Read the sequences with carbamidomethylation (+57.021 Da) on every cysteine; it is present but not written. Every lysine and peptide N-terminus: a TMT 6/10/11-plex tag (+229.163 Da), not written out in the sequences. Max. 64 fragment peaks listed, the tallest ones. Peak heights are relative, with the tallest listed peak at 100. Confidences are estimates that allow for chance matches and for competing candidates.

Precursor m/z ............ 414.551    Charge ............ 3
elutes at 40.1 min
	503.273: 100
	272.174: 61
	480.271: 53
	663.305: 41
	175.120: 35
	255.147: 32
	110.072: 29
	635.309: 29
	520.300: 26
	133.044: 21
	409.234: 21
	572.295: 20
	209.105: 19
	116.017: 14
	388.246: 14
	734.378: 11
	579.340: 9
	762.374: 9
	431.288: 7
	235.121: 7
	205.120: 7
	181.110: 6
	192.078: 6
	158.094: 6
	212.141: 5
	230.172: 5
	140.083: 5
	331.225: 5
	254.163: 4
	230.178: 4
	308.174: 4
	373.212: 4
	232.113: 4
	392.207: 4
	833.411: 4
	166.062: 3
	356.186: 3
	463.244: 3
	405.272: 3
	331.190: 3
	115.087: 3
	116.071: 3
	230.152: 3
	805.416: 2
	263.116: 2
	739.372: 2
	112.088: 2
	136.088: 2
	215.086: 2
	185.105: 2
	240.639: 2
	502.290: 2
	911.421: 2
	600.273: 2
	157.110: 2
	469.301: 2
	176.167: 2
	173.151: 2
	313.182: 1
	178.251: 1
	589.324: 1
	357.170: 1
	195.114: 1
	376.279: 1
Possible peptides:
1. TGDCVAHPR, secure
Molecular formula: C48[13C]4H85N16[15N]O16S
Share of listed intensity explained: 79%
Backbone bonds with an ion: 8 of 8
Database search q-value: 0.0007
Order not fixed by the main ion series: none
Explained peaks: {"b3": 503.273, "y2": 272.174, "y4": 480.271, "b4": 663.305, "y1": 175.120, "y2-NH3": 255.147, "imm(H)": 110.072, "a4": 635.309, "imm(C(cam))": 133.044, "y3": 409.234, "int AH": 209.105, "b2": 388.246, "a5": 734.378, "y5": 579.340, "b5": 762.374, "int HP": 235.121, "y3²⁺": 205.120, "int AH-CO": 181.110, "y1-NH3": 158.094, "cleaved tag": 230.172, "y2-H2O": 254.163, "int VAH": 308.174, "y3-NH3": 392.207, "b6": 833.411, "y4-NH3": 463.244, "a6": 805.416, "y6": 739.372, "imm(R-NH3)": 112.088, "y4²⁺": 240.639, "y8": 911.421, "y1-H2O": 157.110}

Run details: Organism(s): Desulfitobacterium hafniense DCB-2. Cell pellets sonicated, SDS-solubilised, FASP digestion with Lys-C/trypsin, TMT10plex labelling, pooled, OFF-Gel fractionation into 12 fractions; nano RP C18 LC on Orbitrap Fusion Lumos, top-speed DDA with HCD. Recorded for this sample: strain: DCB-2; material: cells; extract: OFF-Gel peptide fraction; fraction: 10. The digest was prepared with trypsin. These are HCD spectra acquired on Orbitrap Fusion Lumos.